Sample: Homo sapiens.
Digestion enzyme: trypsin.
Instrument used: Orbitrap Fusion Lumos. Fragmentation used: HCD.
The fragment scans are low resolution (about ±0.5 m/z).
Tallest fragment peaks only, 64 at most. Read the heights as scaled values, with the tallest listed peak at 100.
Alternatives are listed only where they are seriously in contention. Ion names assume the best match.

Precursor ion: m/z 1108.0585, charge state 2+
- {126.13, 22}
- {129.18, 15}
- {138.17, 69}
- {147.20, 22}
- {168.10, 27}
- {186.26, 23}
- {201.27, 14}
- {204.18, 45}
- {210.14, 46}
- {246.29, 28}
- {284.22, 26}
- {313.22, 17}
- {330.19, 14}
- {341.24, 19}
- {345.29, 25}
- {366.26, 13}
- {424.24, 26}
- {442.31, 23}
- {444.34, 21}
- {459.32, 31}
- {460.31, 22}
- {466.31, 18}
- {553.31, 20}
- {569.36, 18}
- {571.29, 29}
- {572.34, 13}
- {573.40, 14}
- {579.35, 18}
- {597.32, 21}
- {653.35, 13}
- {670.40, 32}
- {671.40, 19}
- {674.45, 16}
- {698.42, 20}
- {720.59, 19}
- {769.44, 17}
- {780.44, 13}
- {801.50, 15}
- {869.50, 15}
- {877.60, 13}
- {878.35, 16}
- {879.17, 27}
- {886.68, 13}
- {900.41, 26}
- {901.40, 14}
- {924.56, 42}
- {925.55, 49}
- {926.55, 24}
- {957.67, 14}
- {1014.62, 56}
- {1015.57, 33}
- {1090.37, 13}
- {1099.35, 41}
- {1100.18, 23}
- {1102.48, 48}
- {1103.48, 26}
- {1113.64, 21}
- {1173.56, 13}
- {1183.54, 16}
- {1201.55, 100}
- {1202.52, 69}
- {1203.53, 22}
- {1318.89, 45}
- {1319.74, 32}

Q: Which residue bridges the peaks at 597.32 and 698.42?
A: Observed 101.10, residue mass 101.05, matched to threonine (T).

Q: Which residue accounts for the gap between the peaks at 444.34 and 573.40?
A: The distance between the peaks is 129.06, which fits the residue mass of glutamate (E), 129.04.

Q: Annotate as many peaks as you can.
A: y1 +K at 147.20 | y2 +V at 246.29 | y3 +V at 345.29 | y4 +V at 444.34 | y5 +E at 573.40 | y6 +T at 674.45 | y10 at 1014.62 | y11 +V at 1113.64 | y19++ at 957.67 | b5 at 460.31 | b6 +H at 597.32 | b7 +T at 698.42 | b9 +SD at 900.41 | b11 +SD at 1102.48 | b12 +V at 1201.55 | y1-H2O at 129.18 | b3-H2O at 284.22 | b5-H2O at 442.31 | b6-H2O at 579.35 | b12-H2O at 1183.54 | a6 at 569.36 | a7 at 670.40 | a12 at 1173.56 | precursor-H2O++ at 1099.35 | b9 isotope at 901.40 | y10 isotope at 1015.57 | b11 isotope at 1103.48 | b12 isotope at 1202.52

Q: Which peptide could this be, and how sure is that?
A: TTVASHTSDSDVPSGVTEVVVK
Match confidence: almost certain, 99%

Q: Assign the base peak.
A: mz=1201.55; ion=b12; description=the first 12 residues (TTVASHTSDSDV), charge 1+